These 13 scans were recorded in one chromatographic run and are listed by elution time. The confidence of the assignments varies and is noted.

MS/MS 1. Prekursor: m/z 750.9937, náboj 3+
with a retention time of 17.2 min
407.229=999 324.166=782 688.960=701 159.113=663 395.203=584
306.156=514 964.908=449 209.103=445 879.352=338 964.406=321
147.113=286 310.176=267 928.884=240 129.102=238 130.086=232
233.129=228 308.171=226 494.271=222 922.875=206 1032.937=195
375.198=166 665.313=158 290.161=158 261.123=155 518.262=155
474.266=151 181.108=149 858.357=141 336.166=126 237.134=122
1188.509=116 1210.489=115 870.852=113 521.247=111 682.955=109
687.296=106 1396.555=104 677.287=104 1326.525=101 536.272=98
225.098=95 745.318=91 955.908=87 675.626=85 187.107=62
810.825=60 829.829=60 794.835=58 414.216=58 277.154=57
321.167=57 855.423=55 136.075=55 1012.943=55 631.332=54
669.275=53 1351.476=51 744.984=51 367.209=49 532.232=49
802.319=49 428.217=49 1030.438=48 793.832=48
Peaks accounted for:
147.11	y1 +K
310.18	y2 +Y
407.23	y3 +P
536.27	y4 +E
665.31	y5 +E
1030.44	y8 +SYD
1188.51	y10 +GT
1396.56	y12 +AD[Cation:Na]
810.83	y14(2+) +SH
879.35	y15(2+) +H
928.88	y16(2+) +V
964.41	y17(2+) +A
1032.94	y18(2+) +H
688.96	y18(3+)
187.11	b2 +SV
324.17	b3 +H
395.20	b4 +A
494.27	b5 +V
631.33	b6 +H
855.42	b8 +SH
428.22	b8(2+)
532.23	b10(2+) +AD[Cation:Na]
793.83	b15(2+)
858.36	b16(2+) +E
922.88	b17(2+) +E
129.10	y1-H2O
130.09	y1-NH3
518.26	y4-H2O
306.16	b3-H2O
159.11	a2
367.21	a4
744.98	parent-H2O(3+)
745.32	parent-NH3(3+)
181.11	HA-CO internal
209.10	HA internal
225.10	HS internal
233.13	PY-CO internal
237.13	VH internal
261.12	PY internal
308.17	VHA internal
136.08	Imm-Y
964.91	y17(2+) 13C
Candidate peptides:
1) SVHAVHSHADGTSYDEEPYK and a sodium ion in place of a proton (+21.982 Da), position not fixed by the fragments 90%
Measured neutral mass: 2249.959 Da

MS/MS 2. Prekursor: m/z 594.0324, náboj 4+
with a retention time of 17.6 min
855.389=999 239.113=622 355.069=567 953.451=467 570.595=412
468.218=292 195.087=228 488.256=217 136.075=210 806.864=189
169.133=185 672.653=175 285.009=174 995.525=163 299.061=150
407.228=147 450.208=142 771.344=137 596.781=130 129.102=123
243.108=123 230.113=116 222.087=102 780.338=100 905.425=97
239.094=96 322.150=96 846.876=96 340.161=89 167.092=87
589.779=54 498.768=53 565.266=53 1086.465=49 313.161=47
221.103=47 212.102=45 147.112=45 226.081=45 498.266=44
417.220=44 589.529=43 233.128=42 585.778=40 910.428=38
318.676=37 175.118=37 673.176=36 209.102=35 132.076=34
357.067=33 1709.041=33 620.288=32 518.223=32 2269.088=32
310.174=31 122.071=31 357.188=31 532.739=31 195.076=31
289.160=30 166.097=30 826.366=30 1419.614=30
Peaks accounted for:
175.12	y1 +R
289.16	y2 +N
417.22	y3 +Q
488.26	y4 +A
313.16	y5(2+) +H
596.78	y10(2+)
771.34	y13(2+) +SFD
806.86	y14(2+) +A
855.39	y15(2+) +P
570.60	y15(3+)
953.45	y17(2+) +PV
239.11	b2 +TH
340.16	b3 +T
468.22	b4 +Q
565.27	b5 +P
846.88	y15-NH3(2+)
221.10	b2-H2O
322.15	b3-H2O
450.21	b4-H2O
589.53	parent-H2O(4+)
589.78	parent-NH3(4+)
209.10	HA internal
212.10	TQ-H2O internal
230.11	TQ internal
243.11	QN internal
518.22	PASFD internal
Candidate peptides:
1) THTQPVPASFDRED[Dehydrated]GQHAQNR 65%
2) THTQPVPASFDRE[Dehydrated]DGQHAQNR 15%
Positional isomers that this scan does not fully resolve.
Measured neutral mass: 2372.100 Da

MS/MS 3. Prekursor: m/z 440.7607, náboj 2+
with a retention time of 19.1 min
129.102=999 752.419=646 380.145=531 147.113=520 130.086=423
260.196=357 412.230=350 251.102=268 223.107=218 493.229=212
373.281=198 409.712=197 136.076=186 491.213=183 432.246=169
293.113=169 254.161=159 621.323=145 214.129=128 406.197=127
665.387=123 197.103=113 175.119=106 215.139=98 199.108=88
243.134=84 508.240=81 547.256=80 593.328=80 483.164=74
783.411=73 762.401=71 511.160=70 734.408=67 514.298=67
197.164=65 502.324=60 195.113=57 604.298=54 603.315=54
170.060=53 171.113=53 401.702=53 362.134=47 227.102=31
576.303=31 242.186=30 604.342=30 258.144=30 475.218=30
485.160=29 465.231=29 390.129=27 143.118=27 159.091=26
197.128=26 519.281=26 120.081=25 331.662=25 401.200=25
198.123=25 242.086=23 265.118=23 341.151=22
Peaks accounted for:
147.11	y1 +K
260.20	y2 +L
373.28	y3 +I
502.32	y4 +E
665.39	y5 +Y
752.42	y6 +S
508.24	b4
621.32	b5 +I
734.41	b6 +L
129.10	y1-H2O
130.09	y1-NH3
242.19	y2-H2O
198.12	b2-H2O
199.11	b2-NH3
491.21	b4-NH3
603.32	b5-H2O
604.30	b5-NH3
593.33	a5
432.25	parent-NH3(2+)
362.13	SYE-H2O internal
380.15	SYE internal
406.20	YEI internal
493.23	SYEI internal
519.28	YEIL internal
136.08	Imm-Y
Candidate peptides:
1) KSYEILK 99%
Theoretical neutral mass: 879.5066 Da
Error: +0.3 ppm
Explained intensity: 64%
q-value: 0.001
Measured neutral mass: 879.507 Da

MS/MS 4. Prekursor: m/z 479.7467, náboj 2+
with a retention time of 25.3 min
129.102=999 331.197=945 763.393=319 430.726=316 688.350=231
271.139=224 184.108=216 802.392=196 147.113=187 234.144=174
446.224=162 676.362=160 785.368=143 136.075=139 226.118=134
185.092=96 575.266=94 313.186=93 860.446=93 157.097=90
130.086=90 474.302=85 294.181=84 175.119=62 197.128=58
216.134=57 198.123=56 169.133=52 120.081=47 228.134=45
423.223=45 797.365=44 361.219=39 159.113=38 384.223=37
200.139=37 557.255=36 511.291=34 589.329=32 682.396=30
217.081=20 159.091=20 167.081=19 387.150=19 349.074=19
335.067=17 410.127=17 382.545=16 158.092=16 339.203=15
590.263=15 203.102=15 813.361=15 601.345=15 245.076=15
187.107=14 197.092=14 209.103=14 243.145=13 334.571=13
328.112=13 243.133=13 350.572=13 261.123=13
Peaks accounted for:
147.11	y1 +K
234.14	y2 +S
331.20	y3 +P
446.22	y4 +D
575.27	y5 +E
688.35	y6 +L
802.39	y7 +N
157.10	b1 +[Carbamidomethyl]-V
271.14	b2 +N
384.22	b3 +L
130.09	y1-NH3
216.13	y2-H2O
313.19	y3-H2O
557.26	y5-H2O
785.37	y7-NH3
129.10	a1
243.15	a2
167.08	PS-H2O internal
185.09	PS internal
200.14	NL-CO internal
217.08	ED-CO internal
228.13	NL internal
243.13	LE internal
245.08	ED internal
Candidate peptides:
1) [Carbamidomethyl]-VNLEDPSK 90%
Theoretical neutral mass: 957.4767 Da
Error: +2.2 ppm
Explained intensity: 63%
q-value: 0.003
Measured neutral mass: 957.479 Da

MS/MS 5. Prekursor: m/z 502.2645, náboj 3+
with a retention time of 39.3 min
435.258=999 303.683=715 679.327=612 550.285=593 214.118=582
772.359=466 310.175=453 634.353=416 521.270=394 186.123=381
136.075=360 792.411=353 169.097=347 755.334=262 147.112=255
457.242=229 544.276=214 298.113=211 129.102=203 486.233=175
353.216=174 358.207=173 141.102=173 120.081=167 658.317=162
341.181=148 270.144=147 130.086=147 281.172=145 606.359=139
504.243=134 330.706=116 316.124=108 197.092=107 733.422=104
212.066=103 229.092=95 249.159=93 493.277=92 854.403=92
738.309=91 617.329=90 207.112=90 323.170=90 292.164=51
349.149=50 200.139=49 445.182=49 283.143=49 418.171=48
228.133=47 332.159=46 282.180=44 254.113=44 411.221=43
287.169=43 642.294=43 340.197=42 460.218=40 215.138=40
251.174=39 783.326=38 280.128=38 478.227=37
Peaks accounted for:
147.11	y1 +K
310.18	y2 +Y
457.24	y3 +F
544.28	y4 +S
658.32	y5 +N
772.36	y6 +N
358.21	b3 +[Carbamidomethyl]-ATK
521.27	b4 +Y
634.35	b5 +L
733.42	b6 +V
129.10	y1-H2O
130.09	y1-NH3
292.16	y2-H2O
755.33	y6-NH3
854.40	y7-NH3
340.20	b3-H2O
341.18	b3-NH3
504.24	b4-NH3
617.33	b5-NH3
493.28	a4
606.36	a5
298.11	NNS-H2O internal
316.12	NNS internal
349.15	NSF internal
120.08	Imm-F
136.08	Imm-Y
Candidate peptides:
1) [Carbamidomethyl]-ATKYLVNNSFYK 60%
2) ATK[Carbamidomethyl]YLVNNSFYK 15%
Positional isomers that this scan does not fully resolve.
Measured neutral mass: 1503.772 Da

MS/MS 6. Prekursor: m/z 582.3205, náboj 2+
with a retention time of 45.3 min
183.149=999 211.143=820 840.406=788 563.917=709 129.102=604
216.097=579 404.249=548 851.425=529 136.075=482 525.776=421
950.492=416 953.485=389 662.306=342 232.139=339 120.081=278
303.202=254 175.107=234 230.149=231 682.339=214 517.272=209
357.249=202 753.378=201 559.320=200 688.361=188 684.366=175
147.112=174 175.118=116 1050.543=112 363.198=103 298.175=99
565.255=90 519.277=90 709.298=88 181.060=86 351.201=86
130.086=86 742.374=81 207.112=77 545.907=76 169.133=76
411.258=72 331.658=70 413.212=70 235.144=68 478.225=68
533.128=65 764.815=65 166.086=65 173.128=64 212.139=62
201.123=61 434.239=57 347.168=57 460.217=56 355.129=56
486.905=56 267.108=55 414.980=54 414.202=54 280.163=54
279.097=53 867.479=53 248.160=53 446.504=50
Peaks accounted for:
147.11	y1 +K
303.20	y2 +K[Formyl]
404.25	y3 +T
519.28	y4 +D
682.34	y5 +Y
753.38	y6 +A
840.41	y7 +S
953.49	y8 +L
1050.54	y9 +P
525.78	y9(2+)
211.14	b2 +LP
411.26	b4 +LS
129.10	y1-H2O
130.09	y1-NH3
742.37	b7-H2O
183.15	a2
173.13	LS-CO internal
201.12	LS internal
279.10	YD internal
280.16	PLS-H2O internal
298.18	PLS internal
136.08	Imm-Y
Candidate peptides:
1) LPLSAYDTK[Formyl]K 85%
Theoretical neutral mass: 1162.6234 Da
Error: +2.6 ppm
Explained intensity: 50%
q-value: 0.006
Measured neutral mass: 1162.626 Da

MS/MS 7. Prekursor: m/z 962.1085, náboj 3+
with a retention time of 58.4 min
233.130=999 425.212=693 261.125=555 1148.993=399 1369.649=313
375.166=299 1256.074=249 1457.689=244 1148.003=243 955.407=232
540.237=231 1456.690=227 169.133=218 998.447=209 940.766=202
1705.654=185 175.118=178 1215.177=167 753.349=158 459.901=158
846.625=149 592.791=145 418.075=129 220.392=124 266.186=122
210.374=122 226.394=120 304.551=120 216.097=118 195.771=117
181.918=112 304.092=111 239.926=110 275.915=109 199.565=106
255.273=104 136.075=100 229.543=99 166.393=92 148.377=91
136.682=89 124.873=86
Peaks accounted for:
175.12	y1 +R
425.21	y3 +YS
540.24	y4 +D
753.35	y6 +NV
955.41	y8 +SD
1369.65	y12
1456.69	y13 +S
1148.00	y21(2+)
261.13	b2 +M[Oxidation]L
375.17	b3 +N
233.13	a2
216.10	NT internal
136.08	Imm-Y
1457.69	y13 13C
Candidate peptides:
1) M[Oxidation]LNTLANDDATNHSTISLSDNVDYSR selected as M+1 90%
Theoretical neutral mass: 2882.2988 Da
Explained intensity: 53%
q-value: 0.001
Measured neutral mass: 2883.304 Da (M+1 peak)

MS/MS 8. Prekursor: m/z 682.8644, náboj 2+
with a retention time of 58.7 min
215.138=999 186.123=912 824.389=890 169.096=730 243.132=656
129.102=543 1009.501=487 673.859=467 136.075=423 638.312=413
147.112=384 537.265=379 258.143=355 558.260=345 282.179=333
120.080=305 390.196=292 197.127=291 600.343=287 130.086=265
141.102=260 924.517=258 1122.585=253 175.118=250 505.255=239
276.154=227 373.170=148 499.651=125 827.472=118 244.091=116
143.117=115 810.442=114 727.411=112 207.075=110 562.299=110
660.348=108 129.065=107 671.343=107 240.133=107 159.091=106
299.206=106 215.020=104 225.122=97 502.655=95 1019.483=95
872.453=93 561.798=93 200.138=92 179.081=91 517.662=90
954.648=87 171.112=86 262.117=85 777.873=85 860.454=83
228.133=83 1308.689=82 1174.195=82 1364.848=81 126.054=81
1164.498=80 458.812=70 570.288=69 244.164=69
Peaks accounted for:
147.11	y1 +K
276.15	y2 +E
390.20	y3 +N
537.27	y4 +F
638.31	y5 +T
824.39	y6 +W
1009.50	y7 +K[Carbamidomethyl]
505.26	y7(2+)
1122.59	y8 +L
561.80	y8(2+)
243.13	b2 +EL
727.41	b5 +LK[Carbamidomethyl]W
129.10	y1-H2O
130.09	y1-NH3
258.14	y2-H2O
373.17	y3-NH3
225.12	b2-H2O
810.44	b6-H2O
215.14	a2
673.86	parent-H2O(2+)
244.09	NE internal
262.12	FN internal
299.21	LK[Carbamidomethyl] internal
120.08	Imm-F
159.09	Imm-W
562.30	y8(2+) 13C
Candidate peptides:
1) ELLK[Carbamidomethyl]WTFNEK 90%
Theoretical neutral mass: 1363.7136 Da
Error: +0.5 ppm
Explained intensity: 55%
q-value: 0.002
Measured neutral mass: 1363.714 Da

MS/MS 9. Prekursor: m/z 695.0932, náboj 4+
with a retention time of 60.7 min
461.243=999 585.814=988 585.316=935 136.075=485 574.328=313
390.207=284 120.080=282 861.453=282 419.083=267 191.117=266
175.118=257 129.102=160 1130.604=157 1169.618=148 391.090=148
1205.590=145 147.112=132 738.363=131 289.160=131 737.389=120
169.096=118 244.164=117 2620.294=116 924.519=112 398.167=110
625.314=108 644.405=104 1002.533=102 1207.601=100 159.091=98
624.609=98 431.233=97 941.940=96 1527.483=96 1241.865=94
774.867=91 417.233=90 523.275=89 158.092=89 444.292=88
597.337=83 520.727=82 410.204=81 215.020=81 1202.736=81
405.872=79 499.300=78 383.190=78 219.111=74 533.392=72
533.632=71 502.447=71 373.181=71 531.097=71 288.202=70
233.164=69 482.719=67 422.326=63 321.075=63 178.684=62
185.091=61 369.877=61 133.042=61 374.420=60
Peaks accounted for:
175.12	y1 +R
289.16	y3 +GG
390.21	y4 +T
461.24	y5 +A
574.33	y6 +I
737.39	y7 +Y
1205.59	y11
861.45	b9
431.23	b9(2+)
158.09	y1-NH3
373.18	y4-NH3
133.04	Imm-C(cam)
136.08	Imm-Y
159.09	Imm-W
Candidate peptides:
1) LNAHTGPGLC[Carbamidomethyl]LNWHPNQEYIATGGR selected as M+1 90%
Theoretical neutral mass: 2775.3300 Da
Explained intensity: 33%
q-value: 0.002
Measured neutral mass: 2776.344 Da (M+1 peak)

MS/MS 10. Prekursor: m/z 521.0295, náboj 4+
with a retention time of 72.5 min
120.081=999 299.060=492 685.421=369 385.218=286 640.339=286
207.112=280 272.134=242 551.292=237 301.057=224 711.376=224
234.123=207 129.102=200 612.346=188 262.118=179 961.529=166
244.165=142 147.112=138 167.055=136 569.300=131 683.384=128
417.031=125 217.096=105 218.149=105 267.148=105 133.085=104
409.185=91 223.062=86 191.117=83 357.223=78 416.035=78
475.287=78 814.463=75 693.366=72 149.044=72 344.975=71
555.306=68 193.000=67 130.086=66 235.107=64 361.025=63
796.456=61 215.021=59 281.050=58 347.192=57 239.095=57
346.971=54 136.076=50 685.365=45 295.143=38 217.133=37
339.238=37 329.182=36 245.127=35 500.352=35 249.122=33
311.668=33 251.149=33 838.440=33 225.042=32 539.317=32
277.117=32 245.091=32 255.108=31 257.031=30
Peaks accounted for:
147.11	y1 +K
218.15	y2 +A
347.19	y3 +E
475.29	y4 +K
685.42	y6 +PI
814.46	y7 +E
961.53	y8 +F
685.37	y11(2+) +FNF
272.13	b2 +RD
385.22	b3 +I
569.30	b5 +PS
640.34	b6 +A
711.38	b7 +A
129.10	y1-H2O
130.09	y1-NH3
329.18	y3-H2O
796.46	y7-H2O
255.11	b2-NH3
551.29	b5-H2O
311.67	b6-H2O(2+)
693.37	b7-H2O
357.22	a3
612.35	a6
683.38	a7
234.12	FN-CO internal
249.12	FE-CO internal
262.12	FN internal
267.15	FF-CO internal
277.12	FE internal
295.14	FF internal
339.24	PIK internal
409.19	FNF internal
539.32	PIKEA internal
120.08	Imm-F
Candidate peptides:
1) RDIPSAAFNFFEPIKEAK selected as M+1 99%
Theoretical neutral mass: 2079.0789 Da
Explained intensity: 64%
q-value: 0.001
Measured neutral mass: 2080.089 Da (M+1 peak)

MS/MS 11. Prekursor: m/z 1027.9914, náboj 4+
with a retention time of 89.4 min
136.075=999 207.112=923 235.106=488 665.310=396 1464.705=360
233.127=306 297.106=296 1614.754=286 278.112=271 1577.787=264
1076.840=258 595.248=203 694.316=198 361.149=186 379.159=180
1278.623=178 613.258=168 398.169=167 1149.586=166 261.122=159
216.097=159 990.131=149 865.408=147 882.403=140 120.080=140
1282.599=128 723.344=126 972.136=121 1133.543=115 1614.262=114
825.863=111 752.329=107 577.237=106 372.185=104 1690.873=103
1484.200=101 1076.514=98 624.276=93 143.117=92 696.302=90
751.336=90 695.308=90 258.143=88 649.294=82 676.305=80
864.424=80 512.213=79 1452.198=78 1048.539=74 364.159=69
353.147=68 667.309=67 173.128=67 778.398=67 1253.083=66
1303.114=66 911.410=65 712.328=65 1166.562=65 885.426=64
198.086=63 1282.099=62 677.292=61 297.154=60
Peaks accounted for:
297.11	y2 +YD
665.31	y6
778.40	y7 +L
1048.54	y9 +NR
1149.59	y10 +T
1278.62	y11 +E
1464.71	y12 +W
1577.79	y13 +L
1690.87	y14 +L
1253.08	y21(2+)
1484.20	y25(2+)
1614.26	y27(2+) +PY
1076.51	y27(3+)
235.11	b2 +SF
398.17	b3 +Y
512.21	b4 +N
613.26	b5 +T
712.33	b6 +V
1452.20	y25-CH4SO(2+)
595.25	b5-H2O
694.32	b6-H2O
695.31	b6-NH3
751.34	b7-H2O
752.33	b7-NH3
864.42	b8-H2O
865.41	b8-NH3
207.11	a2
198.09	NT-H2O internal
216.10	NT internal
233.13	PY-CO internal
258.14	TVG internal
261.12	PY internal
278.11	YN internal
361.15	YNT-H2O internal
364.16	PEH internal
372.19	NTVG internal
379.16	YNT internal
624.28	PYPEH internal
723.34	PYPEHV internal
120.08	Imm-F
136.08	Imm-Y
1076.84	y27(3+) 13C
1614.75	y27(2+) 13C
Candidate peptides:
1) SFYNTVGIPYPEHVGM[Oxidation]SEEQHLLWETNRLPLSAYD 98%
Theoretical neutral mass: 4107.9313 Da
Error: +1.3 ppm
Explained intensity: 82%
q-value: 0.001
Measured neutral mass: 4107.936 Da

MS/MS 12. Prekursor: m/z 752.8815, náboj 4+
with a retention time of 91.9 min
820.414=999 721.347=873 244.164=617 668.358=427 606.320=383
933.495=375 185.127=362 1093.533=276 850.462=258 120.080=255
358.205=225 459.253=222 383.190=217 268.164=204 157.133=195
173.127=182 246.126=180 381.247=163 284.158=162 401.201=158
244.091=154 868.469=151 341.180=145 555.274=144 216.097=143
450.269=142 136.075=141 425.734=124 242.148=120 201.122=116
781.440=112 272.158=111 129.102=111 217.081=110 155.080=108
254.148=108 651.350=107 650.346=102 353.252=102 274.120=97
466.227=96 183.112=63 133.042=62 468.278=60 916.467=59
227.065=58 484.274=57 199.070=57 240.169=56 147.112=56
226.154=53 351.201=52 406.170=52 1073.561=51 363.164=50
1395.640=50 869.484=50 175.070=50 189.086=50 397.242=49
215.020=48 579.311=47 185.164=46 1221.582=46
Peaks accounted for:
147.11	y1 +K
244.16	y2 +P
358.21	y3 +N
459.25	y4 +T
606.32	y5 +F
721.35	y6 +D
820.41	y7 +V
933.50	y8 +I
1093.53	y9 +C[Carbamidomethyl]
1221.58	y10 +Q
1395.64	y12 +SS
185.13	b2 +LA
272.16	b3 +S
401.20	b4 +E
555.27	b6 +PG
668.36	b7 +I
781.44	b8 +I
868.47	b9 +S
129.10	y1-H2O
226.15	y2-H2O
341.18	y3-NH3
916.47	y8-NH3
254.15	b3-H2O
383.19	b4-H2O
650.35	b7-H2O
850.46	b9-H2O
157.13	a2
155.08	PG internal
173.13	IS-CO internal
175.07	SS internal
183.11	IS-H2O internal
189.09	TS internal
199.07	SE-H2O internal
201.12	IS internal
216.10	SQ internal
217.08	SE internal
242.15	LQ internal
244.09	QD internal
246.13	C[Carbamidomethyl]I-CO internal
268.16	PGI internal
274.12	C[Carbamidomethyl]I internal
363.16	FTN internal
381.25	PGII internal
468.28	PGIIS internal
120.08	Imm-F
133.04	Imm-C(cam)
651.35	b7-H2O 13C
Candidate peptides:
1) LASEPGIISITSLQDSSSQC[Carbamidomethyl]IVDFTNPK selected as M+1 99%
Theoretical neutral mass: 3006.4856 Da
Explained intensity: 87%
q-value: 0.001
Measured neutral mass: 3007.497 Da (M+1 peak)

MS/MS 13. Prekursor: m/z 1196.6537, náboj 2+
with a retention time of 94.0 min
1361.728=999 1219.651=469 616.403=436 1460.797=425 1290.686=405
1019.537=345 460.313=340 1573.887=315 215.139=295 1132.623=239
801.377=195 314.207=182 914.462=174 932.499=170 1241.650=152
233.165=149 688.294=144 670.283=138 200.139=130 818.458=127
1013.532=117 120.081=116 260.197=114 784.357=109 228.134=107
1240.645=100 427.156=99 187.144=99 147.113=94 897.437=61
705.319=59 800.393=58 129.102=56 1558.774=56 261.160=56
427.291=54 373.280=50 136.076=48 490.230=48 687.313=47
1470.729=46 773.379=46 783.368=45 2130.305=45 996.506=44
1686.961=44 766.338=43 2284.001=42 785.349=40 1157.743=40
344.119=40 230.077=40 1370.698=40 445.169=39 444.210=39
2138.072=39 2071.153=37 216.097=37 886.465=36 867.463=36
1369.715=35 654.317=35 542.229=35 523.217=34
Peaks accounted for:
147.11	y1 +K
260.20	y2 +L
373.28	y3 +L
460.31	y4 +S
616.40	y6 +GV
818.46	y8 +SD
932.50	y9 +N
1019.54	y10 +S
1132.62	y11 +L
1219.65	y12 +S
1290.69	y13 +A
1361.73	y14 +A
1460.80	y15 +V
1573.89	y16 +L
1686.96	y17 +L
261.16	b2 +FL
490.23	b4 +ND
705.32	b6 +NT
129.10	y1-H2O
687.31	b6-H2O
688.29	b6-NH3
800.39	b7-H2O
801.38	b7-NH3
914.46	b8-NH3
1013.53	b9-NH3
1241.65	b12-H2O
233.17	a2
187.14	TL-CO internal
200.14	LN-CO internal
215.14	TL internal
216.10	NT internal
228.13	LN internal
230.08	ND internal
314.21	SLL internal
344.12	NDN internal
427.29	TLLV internal
444.21	DNTL internal
445.17	NDNT internal
120.08	Imm-F
Candidate peptides:
1) FLNDNTLLVAASLSNSDGVSLLK selected as M+1 90%
Theoretical neutral mass: 2390.2693 Da
Explained intensity: 84%
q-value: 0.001
Measured neutral mass: 2391.293 Da (M+1 peak)

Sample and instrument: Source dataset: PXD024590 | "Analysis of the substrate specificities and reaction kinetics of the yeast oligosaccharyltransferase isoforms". Sample: Saccharomyces cerevisiae. Immunopurified OST complexes (Ost4-1D4 tag) digested by FASP with trypsin; for site occupancy, peptides deglycosylated with EndoH; C18 ZipTip desalting; nanoLC C18 on Q Exactive, HCD data-dependent MS/MS (400–2000 m/z for occupancy, 800–2000 m/z for glycoprofiling). Recorded for this sample: strain: BY4742 derivative; material: purified oligosaccharyltransferase complex; genotype: OST3 complex only (ost6 deletion, OST3 overexpression, OST4-1D4 tag); extract: tryptic peptides, EndoH deglycosylated. The peptides result from digestion with trypsin. The instrument in this experiment was Q Exactive; ions were fragmented by HCD.